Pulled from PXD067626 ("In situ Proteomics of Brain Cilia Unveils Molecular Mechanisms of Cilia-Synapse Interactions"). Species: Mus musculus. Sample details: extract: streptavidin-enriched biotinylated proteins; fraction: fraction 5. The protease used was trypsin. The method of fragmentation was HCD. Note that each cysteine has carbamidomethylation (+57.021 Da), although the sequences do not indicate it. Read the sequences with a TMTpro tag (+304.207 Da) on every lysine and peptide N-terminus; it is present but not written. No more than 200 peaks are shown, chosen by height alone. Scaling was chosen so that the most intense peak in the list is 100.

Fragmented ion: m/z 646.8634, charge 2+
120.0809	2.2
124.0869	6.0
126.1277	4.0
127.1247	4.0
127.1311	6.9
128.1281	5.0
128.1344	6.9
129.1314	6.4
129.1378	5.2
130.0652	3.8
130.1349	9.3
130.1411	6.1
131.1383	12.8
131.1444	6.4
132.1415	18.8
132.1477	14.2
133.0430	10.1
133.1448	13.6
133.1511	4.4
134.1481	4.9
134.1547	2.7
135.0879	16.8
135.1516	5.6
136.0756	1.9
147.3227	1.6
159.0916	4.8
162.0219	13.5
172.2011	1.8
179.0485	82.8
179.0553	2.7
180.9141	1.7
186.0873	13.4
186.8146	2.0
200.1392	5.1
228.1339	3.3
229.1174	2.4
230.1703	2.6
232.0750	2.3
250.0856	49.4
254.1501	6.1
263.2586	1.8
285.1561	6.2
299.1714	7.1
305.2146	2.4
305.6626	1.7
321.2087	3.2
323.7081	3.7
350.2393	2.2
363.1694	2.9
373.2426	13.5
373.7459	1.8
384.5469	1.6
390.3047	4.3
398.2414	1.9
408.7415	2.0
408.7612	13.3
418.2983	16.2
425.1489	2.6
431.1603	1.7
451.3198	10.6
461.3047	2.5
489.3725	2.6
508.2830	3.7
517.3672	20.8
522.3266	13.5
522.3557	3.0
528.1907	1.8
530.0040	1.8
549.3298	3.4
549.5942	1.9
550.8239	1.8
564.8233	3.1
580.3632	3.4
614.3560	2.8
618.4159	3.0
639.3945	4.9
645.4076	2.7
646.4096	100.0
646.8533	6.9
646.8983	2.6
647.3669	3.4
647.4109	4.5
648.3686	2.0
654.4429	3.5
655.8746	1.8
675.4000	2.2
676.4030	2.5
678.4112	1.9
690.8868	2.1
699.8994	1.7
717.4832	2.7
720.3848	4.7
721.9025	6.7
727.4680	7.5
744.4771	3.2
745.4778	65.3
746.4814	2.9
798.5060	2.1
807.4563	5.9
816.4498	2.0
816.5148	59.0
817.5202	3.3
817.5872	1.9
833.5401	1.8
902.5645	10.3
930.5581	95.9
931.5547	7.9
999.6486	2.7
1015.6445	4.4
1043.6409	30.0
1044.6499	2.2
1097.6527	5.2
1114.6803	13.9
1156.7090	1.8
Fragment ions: {"126.1277": "reporter ion", "127.1247": "reporter ion", "127.1311": "reporter ion", "128.1281": "reporter ion", "128.1344": "reporter ion", "129.1314": "reporter ion", "129.1378": "reporter ion", "130.1349": "reporter ion", "130.1411": "reporter ion", "131.1383": "reporter ion", "131.1444": "reporter ion", "132.1415": "reporter ion", "132.1477": "reporter ion", "133.0430": "Imm-C(cam)", "133.1448": "reporter ion", "133.1511": "reporter ion", "134.1481": "reporter ion", "134.1547": "reporter ion", "135.1516": "reporter ion", "179.0485": "y1", "186.0873": "internal AN", "200.1392": "internal NL-CO", "228.1339": "internal NL", "229.1174": "internal VE", "232.0750": "y2-H2O", "250.0856": "y2", "285.1561": "internal VAN", "299.1714": "internal ANL", "305.2146": "whole tag", "363.1694": "y3", "390.3047": "a1", "398.2414": "internal VANL", "418.2983": "b1", "489.3725": "a2", "517.3672": "b2", "618.4159": "a3", "717.4832": "a4", "727.4680": "b4-H2O", "745.4778": "b4", "746.4814": "b4+i", "798.5060": "b5-H2O", "816.5148": "b5", "817.5202": "b5+i", "902.5645": "a6", "930.5581": "b6", "931.5547": "b6+i", "1015.6445": "a7", "1043.6409": "b7", "1044.6499": "b7+i", "1097.6527": "b8-NH3", "1114.6803": "b8"}
Peptide: LVEVANLAC (confidence 0.99)
Precursor mass error: -0.6 ppm; Explained intensity: 67%; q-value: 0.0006; Measured neutral mass: 1291.712 Da; Cleavage: one end was not made by the enzyme; Residues the ladder does not order: E3-V4